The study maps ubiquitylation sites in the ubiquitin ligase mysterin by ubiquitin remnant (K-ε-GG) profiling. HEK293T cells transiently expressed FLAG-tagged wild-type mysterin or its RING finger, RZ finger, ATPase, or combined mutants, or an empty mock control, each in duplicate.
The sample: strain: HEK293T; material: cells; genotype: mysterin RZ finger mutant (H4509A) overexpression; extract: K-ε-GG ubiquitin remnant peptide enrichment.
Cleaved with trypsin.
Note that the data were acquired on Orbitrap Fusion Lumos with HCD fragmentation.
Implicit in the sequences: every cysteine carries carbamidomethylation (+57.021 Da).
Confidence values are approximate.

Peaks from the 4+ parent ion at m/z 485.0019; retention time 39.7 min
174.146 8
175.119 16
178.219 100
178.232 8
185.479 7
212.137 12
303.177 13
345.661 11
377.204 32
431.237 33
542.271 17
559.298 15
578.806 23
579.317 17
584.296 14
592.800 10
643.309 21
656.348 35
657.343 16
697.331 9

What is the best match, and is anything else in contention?
ERVEEK[GG]EGIPPQQQR (confidence 99%)

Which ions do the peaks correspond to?
175.119 (y1), 303.177 (y2), 431.237 (y3), 559.298 (y4), 656.348 (y5), 377.204 (y6^2+), 643.309 (b5), 592.800 (b9^2+), 542.271 (y4-17), 584.296 (b9-17^2+)

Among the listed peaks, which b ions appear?
b5 and b9.

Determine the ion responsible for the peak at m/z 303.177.
The ion y2 accounts for m/z 303.177: the last 2 residues (QR), charge 1+.